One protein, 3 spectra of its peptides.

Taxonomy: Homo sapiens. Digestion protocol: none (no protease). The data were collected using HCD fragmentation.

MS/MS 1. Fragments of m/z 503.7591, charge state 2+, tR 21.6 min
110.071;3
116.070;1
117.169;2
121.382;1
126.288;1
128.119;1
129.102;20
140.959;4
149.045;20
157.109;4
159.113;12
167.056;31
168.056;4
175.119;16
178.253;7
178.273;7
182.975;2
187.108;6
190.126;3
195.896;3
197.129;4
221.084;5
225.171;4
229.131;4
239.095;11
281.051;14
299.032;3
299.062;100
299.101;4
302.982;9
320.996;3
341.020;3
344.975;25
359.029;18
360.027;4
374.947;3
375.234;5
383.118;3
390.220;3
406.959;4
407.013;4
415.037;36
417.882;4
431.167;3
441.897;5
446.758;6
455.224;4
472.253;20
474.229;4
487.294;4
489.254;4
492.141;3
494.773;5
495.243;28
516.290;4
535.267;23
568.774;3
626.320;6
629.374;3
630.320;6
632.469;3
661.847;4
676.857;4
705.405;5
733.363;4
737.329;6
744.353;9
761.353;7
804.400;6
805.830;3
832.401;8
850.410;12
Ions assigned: y1 175.119, y5 535.267, y7 737.329, y8 850.410, b4 472.253, b6 630.320, b7 761.353, b8 832.401, y1-H2O 157.109, y2-NH3 229.131, b4-NH3 455.224, a7 733.363, a8 804.400, prec-NH3(2+) 495.243
Shortlist:
- RLSDGTMAR (prob. 0.99)

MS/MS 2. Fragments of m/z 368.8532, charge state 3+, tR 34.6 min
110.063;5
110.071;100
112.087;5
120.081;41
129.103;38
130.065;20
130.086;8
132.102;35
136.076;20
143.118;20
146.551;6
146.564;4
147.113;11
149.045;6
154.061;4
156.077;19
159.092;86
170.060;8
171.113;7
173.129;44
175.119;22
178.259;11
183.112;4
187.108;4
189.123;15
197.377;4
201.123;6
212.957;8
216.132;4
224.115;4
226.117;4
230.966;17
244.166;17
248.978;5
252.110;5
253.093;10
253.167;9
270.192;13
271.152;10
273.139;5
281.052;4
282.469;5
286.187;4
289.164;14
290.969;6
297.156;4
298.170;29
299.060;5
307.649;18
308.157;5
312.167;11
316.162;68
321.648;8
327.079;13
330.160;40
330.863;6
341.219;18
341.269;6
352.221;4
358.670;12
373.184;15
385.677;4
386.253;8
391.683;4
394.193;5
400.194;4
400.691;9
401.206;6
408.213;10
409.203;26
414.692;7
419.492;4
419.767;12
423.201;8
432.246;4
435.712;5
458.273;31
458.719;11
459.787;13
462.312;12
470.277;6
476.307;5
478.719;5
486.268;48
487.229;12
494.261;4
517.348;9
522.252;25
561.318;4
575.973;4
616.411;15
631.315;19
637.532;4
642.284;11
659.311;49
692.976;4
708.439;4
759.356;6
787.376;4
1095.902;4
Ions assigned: y1 132.102, y2 189.123, b2 271.152, b3 408.213, b4 522.252, b5 659.311, b5(2+) 330.160, b6(2+) 423.201, b7(2+) 458.719, b8(2+) 487.229, y2-H2O 171.113, b5-NH3 642.284, b5-NH3(2+) 321.648, b6-NH3(2+) 414.692, b8-NH3(2+) 478.719, a4 494.261, a5 631.315, immonium H 110.071, immonium R-NH3 112.087, immonium W 159.092
Shortlist:
- NRHNHWAGL (prob. 0.99)

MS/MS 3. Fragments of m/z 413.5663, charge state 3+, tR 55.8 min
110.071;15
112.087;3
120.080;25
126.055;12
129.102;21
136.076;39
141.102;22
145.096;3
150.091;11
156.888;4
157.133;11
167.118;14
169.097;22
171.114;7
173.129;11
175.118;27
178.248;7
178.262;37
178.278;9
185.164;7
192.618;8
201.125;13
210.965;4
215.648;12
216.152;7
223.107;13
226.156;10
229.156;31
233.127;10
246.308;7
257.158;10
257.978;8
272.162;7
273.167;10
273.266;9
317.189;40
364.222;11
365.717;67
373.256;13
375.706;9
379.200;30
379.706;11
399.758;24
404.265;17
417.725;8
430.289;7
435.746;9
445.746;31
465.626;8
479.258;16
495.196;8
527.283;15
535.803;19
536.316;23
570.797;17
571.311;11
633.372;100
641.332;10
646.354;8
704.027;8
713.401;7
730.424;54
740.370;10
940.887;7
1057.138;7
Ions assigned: y1 175.118, y3 430.289, y3(2+) 215.648, y6(2+) 379.200, y7(2+) 435.746, y8(2+) 479.258, y9(2+) 535.803, b2 169.097, y6-NH3 740.370, y9-NH3(2+) 527.283, a2 141.102, immonium R-NH3 112.087, y3(2+) 13C 216.152
Shortlist:
- PAISLPDDVRR (prob. 0.99)

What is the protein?
DNA (cytosine-5)-methyltransferase 1 (DNMT1, P26358).